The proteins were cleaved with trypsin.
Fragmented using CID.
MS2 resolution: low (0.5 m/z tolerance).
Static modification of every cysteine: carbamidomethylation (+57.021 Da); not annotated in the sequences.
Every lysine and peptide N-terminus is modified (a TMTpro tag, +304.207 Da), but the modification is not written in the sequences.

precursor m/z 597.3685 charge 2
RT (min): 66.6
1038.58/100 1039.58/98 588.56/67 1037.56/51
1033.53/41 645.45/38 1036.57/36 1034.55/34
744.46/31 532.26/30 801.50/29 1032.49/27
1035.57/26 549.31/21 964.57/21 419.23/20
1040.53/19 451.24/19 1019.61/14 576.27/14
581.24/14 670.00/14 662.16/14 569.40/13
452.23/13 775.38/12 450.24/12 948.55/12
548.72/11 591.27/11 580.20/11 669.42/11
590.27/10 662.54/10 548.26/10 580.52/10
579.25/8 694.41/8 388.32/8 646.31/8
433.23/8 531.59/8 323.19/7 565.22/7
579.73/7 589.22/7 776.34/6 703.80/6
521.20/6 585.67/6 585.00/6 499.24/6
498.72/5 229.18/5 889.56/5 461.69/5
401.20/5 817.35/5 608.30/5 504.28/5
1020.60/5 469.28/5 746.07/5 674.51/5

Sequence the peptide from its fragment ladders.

The neutral mass calculated from the precursor m/z 597.3685 and charge 2+ is 1192.722 Da.

y series, read from the C-terminus, starting from water plus a proton (19.018):
y? 450.24: +431.22 = a gap, left open
y? 549.31: +99.07 = V
y? 775.38: +226.07 = possibly E + P, or L/I + L/I
Gap from the last y ion to MH+: 418.35 = N with the terminal +304.21

The b ladder begins at 1.007 (a proton) and is read from the N-terminus:
b1 419.23: +418.22 = N with the terminal +304.21
b3 645.45: +226.22 = possibly E + P, or L/I + L/I
b4 744.46: +99.01 = V
b5 801.50: +57.04 = G
b6 948.55: +147.05 = F
b7 1019.61: +71.06 = A
The last b ion falls 156.11 short of MH+ minus water, which corresponds to R

Together the steps give N<gap 226.22>VGFAR, with each open stretch written as its mass.

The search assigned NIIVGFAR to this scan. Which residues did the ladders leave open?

II accounts for the 226.22 gap (calc. 226.168).
Its calculated mass is 1192.725 Da, and the precursor gives 1192.722.

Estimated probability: 99%
Ions assigned: y4 = 450.24, y5 = 549.31, y7 = 775.38, y7^2 = 388.32, b1 = 419.23, b3 = 645.45, b4 = 744.46, b5 = 801.50, b6 = 948.55, b7 = 1019.61, y2-17 = 229.18, y4-17 = 433.23, a2 = 504.28, b2 or y5-17 = 532.26, precursor-18^2 = 588.56, b3 iso1 = 646.31, y7 iso1 = 776.34, b7 iso1 = 1020.60